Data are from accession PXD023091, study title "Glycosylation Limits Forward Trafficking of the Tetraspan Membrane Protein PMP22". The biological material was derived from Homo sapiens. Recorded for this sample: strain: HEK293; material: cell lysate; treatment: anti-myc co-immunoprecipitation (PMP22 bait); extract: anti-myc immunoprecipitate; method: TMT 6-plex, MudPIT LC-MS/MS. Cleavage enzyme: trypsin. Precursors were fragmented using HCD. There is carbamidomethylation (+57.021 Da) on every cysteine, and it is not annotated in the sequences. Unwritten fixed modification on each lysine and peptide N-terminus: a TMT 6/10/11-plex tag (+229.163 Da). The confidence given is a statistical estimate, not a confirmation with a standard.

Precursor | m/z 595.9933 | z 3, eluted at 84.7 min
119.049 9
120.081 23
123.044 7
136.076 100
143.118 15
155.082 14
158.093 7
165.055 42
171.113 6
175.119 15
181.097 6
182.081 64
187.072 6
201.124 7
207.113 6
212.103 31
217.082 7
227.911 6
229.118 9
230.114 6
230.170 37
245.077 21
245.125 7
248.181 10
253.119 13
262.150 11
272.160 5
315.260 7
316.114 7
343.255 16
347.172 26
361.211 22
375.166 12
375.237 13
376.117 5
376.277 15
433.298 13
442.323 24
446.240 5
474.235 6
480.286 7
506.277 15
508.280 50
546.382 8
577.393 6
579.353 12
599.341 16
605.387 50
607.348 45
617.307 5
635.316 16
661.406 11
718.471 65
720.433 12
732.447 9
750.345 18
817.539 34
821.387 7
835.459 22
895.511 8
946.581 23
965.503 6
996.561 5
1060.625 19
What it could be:
- LVYLVENPGGYVAY - 99%
Elemental formula: C83[13C]4H129N16[15N]O23; Calculated mass: 1784.9552 Da; Bonds covered: 9 of 13; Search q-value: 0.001; Protein: Transferrin receptor protein 1 (TFRC, P02786); Position in protein: 209-222; Precursor neutral mass: 1784.958 Da; Peptide ends: one end was not made by the enzyme
Fragment matches: 136.076 -> imm. Y; 182.081 -> y1; 212.103 -> internal PGG; 230.170 -> intact tag; 253.119 -> y2; 315.260 -> a1; 343.255 -> b1; 375.166 -> internal PGGY; 442.323 -> b2; 474.235 -> internal PGGYV; 577.393 -> a3; 605.387 -> b3; 718.471 -> b4; 817.539 -> b5; 946.581 -> b6; 1060.625 -> b7